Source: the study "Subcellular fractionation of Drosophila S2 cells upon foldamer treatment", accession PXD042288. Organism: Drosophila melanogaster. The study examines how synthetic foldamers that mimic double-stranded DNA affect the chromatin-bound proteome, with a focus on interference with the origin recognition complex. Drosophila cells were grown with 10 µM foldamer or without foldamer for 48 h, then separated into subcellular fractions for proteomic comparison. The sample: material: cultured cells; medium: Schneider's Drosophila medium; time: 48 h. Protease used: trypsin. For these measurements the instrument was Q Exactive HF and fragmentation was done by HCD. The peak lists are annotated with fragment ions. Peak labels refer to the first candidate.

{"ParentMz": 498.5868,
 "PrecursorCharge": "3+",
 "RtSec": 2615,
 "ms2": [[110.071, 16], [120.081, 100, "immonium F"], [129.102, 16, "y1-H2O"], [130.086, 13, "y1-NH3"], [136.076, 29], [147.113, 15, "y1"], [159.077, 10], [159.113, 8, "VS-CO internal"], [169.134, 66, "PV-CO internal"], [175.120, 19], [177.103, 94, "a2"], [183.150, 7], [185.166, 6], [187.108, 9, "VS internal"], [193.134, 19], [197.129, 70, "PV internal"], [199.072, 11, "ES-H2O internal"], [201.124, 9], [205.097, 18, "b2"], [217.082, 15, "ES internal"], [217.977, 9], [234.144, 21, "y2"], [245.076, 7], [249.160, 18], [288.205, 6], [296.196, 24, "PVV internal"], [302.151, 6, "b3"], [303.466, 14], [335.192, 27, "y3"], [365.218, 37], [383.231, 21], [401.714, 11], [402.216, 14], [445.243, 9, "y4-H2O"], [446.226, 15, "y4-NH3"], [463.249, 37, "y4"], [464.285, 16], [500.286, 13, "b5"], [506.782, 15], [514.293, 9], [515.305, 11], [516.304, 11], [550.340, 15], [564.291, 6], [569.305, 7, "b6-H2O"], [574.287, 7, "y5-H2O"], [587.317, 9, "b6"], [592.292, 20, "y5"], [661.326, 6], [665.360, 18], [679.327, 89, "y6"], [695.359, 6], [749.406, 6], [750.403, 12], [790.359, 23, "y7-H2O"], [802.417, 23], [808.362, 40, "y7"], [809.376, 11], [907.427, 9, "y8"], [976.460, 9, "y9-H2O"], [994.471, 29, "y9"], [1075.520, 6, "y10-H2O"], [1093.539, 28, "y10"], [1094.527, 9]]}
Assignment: GFPVVSVESEQTSK - 0.99
Mods: none | Precursor mass error: -1.6 ppm | Share of listed intensity explained: 67% | Bonds covered: 12 of 13 | Observed mass: 1492.739 Da | Residues the ladder does not order: G1-F2